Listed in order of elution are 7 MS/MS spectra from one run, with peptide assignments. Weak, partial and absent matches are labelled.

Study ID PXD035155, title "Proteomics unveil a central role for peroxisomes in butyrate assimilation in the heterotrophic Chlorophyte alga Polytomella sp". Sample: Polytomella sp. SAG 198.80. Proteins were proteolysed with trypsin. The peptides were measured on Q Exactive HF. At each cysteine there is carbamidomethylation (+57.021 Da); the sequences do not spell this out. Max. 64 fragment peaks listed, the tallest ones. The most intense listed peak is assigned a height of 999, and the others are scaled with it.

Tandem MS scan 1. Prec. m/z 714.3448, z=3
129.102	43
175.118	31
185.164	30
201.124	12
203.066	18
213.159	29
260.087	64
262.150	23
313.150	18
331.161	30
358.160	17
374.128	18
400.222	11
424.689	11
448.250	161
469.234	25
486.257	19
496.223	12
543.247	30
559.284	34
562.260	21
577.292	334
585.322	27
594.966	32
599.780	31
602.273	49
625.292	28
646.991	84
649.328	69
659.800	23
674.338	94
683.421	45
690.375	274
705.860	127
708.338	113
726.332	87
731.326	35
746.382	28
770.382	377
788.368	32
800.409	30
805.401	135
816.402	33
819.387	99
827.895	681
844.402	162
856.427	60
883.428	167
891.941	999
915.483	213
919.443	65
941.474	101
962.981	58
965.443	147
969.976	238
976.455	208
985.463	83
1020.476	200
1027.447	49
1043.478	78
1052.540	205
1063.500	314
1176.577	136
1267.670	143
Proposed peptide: unidentified

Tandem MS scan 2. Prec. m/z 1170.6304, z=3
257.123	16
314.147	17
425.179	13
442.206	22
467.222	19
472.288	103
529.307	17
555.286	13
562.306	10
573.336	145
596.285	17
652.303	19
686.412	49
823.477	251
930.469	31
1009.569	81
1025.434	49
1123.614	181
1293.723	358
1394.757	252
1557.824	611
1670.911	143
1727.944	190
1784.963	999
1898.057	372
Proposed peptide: EEVVM[Oxidation]AINLRGQQQLGGLYTGINSVHITPLSR
Match confidence: 90%
PTMs: oxidation on M5; Molecular formula: C152H253N45O48S; Matched intensity: 95%; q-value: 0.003
Fragment assignments: int QQ at 257.123; int GQQ at 314.147; y4 at 472.288; y10++ at 562.306; y5 at 573.336; y6 at 686.412; y7 at 823.477; y9 at 1009.569; y10 at 1123.614; y12 at 1293.723; y13 at 1394.757; y14 at 1557.824; y15 at 1670.911; y16 at 1727.944; y17 at 1784.963; y18 at 1898.057

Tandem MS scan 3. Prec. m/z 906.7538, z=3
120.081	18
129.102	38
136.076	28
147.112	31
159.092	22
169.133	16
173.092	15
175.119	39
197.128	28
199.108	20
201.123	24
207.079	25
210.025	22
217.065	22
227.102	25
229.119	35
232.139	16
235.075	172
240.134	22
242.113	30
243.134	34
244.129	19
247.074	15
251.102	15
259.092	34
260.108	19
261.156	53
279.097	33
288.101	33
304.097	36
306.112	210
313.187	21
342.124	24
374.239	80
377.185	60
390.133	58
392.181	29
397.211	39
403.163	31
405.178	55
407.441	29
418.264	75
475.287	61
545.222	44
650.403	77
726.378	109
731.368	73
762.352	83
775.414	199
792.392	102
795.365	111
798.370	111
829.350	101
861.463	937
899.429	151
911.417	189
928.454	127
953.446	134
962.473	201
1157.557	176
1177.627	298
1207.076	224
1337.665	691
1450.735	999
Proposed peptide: M[Oxidation]SAVEEMAGMDVLCSDKTGTLTLNK as its M+1 isotope
Match confidence: 99%
PTMs: oxidation on M1; Molecular formula: C110H189N29O42S4; Matched intensity: 52%; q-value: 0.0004
Fragment assignments: y1-H2O at 129.102; y1 at 147.112; int VE-CO at 201.123; a2 at 207.079; b2-H2O at 217.065; int VE at 229.119; b2 at 235.075; b3-CH4SO at 242.113; y2-NH3 at 244.129; int MD at 247.074; int EE at 259.092; int MAG at 260.108; y2 at 261.156; b3-H2O at 288.101; int GMD at 304.097; b3 at 306.112; y3 at 374.239; a4 at 377.185; int EEM at 390.133; int GMDV at 403.163; b4 at 405.178; y4 at 475.287; y14++ at 775.414; y18++ at 962.473; y11 at 1177.627; y12 at 1337.665; y13 at 1450.735

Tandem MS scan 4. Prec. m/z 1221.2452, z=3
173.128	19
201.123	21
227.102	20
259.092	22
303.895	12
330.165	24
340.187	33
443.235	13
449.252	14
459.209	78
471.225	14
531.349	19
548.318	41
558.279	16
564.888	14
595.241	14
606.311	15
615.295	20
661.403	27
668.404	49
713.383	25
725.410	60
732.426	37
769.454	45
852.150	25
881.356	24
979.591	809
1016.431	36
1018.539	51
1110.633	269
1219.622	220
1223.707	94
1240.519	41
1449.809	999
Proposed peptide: SLEEVGAGDQGHM[Oxidation]FGYATDETPELMPLTHVLATK as its M+1 isotope
Match confidence: 85%
PTMs: oxidation on M13; Molecular formula: C159H246N40O55S2; Matched intensity: 84%; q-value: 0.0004
Fragment assignments: a2 at 173.128; b2 at 201.123; int PE at 227.102; int EE at 259.092; b3 at 330.165; int PEL at 340.187; int PLTH at 449.252; b4 at 459.209; int PELM at 471.225; y5 at 531.349; int PLTHV at 548.318; b5 at 558.279; b6 at 615.295; int PLTHVL at 661.403; y6 at 668.404; y13++ at 725.410; y7 at 769.454; y9 at 979.591; y10 at 1110.633; y11 at 1223.707; y13 at 1449.809

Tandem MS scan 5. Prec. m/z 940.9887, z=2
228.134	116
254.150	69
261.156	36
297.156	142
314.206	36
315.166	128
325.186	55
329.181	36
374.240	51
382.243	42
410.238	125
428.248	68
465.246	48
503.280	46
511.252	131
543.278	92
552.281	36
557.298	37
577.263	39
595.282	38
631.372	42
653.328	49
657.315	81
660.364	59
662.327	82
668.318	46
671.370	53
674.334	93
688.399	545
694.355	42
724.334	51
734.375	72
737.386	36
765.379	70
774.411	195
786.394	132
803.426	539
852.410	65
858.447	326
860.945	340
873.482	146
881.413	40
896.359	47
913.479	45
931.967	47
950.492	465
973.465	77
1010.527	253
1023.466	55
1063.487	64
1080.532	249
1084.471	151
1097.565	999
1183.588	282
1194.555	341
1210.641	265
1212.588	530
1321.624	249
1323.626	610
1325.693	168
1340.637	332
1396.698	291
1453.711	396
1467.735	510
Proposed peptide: VQSLLQDFFN[Deamidated]GKELNK
Match confidence: 99%
PTMs: deamidation on N10; Molecular formula: C85H133N21O27; Matched intensity: 52%; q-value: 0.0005
Fragment assignments: b2 at 228.134; y2 at 261.156; b3-H2O at 297.156; int SLL at 314.206; b3 at 315.166; int QSL at 329.181; y3 at 374.240; b4-H2O at 410.238; b4 at 428.248; y4 at 503.280; y5 at 631.372; y6-NH3 at 671.370; y6 at 688.399; y7-NH3 at 786.394; y7 at 803.426; b8-H2O at 913.479; y8 at 950.492; y9-NH3 at 1080.532; y9 at 1097.565; y10 at 1212.588; y11-NH3 at 1323.626; y11 at 1340.637; y12 at 1453.711

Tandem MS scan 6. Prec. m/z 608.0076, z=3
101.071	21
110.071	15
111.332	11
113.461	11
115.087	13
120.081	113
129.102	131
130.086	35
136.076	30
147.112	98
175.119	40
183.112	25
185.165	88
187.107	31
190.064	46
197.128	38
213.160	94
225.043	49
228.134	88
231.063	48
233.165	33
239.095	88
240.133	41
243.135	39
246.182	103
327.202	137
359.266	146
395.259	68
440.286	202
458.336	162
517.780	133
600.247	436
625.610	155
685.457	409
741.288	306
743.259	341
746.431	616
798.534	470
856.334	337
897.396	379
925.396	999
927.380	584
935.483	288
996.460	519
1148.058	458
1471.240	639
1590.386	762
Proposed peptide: GCIVSSDLAVLNLVIVK, carrying a sodium ion in place of a proton (+21.982 Da) at an undetermined site
Match confidence: 90%
Fragment assignments: y1-H2O at 129.102; y1-NH3 at 130.086; y1 at 147.112; a2 at 190.064; y2 at 246.182; int VLN at 327.202; y3 at 359.266; int VLNL at 440.286; y4 at 458.336; y6 at 685.457; b7 at 741.288; y14++ at 746.431; y7 at 798.534; b9 at 925.396

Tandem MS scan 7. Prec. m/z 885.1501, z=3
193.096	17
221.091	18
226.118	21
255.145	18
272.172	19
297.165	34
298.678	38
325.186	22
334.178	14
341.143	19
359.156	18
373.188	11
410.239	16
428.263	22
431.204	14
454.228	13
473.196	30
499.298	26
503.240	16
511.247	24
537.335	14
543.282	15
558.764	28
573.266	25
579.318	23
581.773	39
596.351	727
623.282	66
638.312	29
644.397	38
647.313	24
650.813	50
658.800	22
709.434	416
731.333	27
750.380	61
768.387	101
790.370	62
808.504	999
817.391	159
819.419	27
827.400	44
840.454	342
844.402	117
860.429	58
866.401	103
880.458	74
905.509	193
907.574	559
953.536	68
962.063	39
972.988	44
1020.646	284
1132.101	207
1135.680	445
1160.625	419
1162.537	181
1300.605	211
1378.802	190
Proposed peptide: no peptide assigned